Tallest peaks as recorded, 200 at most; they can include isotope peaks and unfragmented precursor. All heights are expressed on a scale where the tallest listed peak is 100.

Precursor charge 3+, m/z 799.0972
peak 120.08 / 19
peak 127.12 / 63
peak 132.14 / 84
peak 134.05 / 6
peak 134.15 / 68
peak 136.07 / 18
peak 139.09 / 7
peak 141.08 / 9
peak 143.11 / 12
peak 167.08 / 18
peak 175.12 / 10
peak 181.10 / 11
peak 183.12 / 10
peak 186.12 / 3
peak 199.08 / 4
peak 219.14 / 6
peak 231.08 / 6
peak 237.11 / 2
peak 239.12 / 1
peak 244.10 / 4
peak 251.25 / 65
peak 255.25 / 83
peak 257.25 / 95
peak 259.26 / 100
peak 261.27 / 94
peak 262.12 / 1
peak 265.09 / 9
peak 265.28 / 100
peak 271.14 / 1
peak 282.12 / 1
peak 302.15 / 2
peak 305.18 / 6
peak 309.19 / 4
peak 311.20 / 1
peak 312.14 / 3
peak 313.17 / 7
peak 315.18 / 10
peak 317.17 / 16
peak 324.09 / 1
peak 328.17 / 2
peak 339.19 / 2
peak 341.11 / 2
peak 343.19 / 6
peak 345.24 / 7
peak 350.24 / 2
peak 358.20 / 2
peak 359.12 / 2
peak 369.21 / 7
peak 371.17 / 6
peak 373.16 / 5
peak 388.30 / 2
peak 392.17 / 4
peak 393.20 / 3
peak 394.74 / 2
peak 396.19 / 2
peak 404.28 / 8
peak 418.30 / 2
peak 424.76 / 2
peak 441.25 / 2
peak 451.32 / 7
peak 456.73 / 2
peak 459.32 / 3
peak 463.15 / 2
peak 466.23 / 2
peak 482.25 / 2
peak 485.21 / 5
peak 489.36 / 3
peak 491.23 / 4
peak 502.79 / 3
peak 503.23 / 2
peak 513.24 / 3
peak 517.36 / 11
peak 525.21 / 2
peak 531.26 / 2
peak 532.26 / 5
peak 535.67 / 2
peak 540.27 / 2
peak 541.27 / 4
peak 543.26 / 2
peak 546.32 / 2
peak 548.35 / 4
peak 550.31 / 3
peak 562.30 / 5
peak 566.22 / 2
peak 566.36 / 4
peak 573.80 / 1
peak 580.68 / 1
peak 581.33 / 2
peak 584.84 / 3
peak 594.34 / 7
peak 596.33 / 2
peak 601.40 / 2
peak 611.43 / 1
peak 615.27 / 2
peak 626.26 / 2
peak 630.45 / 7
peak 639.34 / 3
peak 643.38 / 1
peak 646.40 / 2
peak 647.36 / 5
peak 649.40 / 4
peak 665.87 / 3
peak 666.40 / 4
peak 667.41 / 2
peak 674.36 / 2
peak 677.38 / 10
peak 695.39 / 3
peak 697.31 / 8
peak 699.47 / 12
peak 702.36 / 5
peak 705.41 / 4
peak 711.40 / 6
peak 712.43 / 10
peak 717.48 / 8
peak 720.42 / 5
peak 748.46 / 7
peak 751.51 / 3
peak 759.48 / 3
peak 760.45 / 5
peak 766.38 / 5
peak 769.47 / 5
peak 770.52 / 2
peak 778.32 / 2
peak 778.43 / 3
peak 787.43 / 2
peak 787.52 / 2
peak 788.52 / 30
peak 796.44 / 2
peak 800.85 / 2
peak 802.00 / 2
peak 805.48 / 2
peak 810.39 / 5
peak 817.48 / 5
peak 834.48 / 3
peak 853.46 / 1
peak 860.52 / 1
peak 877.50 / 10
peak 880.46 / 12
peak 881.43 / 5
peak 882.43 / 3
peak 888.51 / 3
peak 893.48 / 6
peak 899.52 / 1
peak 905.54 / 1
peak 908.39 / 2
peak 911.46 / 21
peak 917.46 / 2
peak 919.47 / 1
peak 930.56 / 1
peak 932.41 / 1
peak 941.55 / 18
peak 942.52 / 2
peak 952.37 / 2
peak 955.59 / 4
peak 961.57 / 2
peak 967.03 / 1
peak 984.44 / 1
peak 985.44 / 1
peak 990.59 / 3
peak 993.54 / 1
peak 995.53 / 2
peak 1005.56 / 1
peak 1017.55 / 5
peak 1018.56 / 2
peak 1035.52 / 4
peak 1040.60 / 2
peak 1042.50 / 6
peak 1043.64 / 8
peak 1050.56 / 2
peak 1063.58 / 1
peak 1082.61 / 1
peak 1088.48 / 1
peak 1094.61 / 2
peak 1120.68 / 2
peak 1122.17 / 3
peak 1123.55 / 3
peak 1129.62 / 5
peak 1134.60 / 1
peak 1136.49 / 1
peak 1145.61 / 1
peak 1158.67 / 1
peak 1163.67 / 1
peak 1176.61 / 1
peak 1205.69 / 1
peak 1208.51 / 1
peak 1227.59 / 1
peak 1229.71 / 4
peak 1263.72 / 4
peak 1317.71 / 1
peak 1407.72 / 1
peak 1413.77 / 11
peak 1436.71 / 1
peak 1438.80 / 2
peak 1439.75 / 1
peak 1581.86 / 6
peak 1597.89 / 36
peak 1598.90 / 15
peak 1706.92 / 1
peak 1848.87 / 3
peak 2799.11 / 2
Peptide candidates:
* [TMTpro]-STTTTDMIAEVGTAFNK[TMTpro] - 90%
PTMs: a TMTpro tag on the N-terminus and a TMTpro tag on K17
Precursor mass error: +4.2 ppm
Intensity explained: 21%
Backbone bonds with an ion: 9 of 16
Protein: ATP-dependent (S)-NAD(P)H-hydrate dehydratase (Naxd, A0A8C2M7B4)
Residues: 348-364
Species: Cricetulus griseus
Explained peaks: reporter ion = 132.14; reporter ion = 134.15; reporter ion = 127.12; b6 = 911.46; F immonium = 120.08; y6 = 941.55; y10 2+ = 677.38; y3 = 712.43; y1 = 451.32; b3 = 594.34; y12-H2O = 1581.86; b7 = 1042.50; a3 = 566.36; b5-H2O = 778.43; b4 = 695.39; b5 = 796.44; y7 = 1040.60; b11-H2O = 1436.71

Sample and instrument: Taxon: Cricetulus griseus. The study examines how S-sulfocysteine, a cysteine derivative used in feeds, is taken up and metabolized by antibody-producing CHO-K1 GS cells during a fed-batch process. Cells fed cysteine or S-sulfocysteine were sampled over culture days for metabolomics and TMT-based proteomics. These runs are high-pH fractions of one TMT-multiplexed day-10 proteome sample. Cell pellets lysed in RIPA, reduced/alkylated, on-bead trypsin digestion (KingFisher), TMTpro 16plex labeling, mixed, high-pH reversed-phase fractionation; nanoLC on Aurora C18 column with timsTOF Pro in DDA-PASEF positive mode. Sample conditions: run type: fraction series; strain: CHO-K1 GS; material: cells; extract: tryptic peptides, high pH reversed-phase fraction; fraction: fraction 3. Proteolysis was carried out with trypsin. Instrument = timsTOF Pro.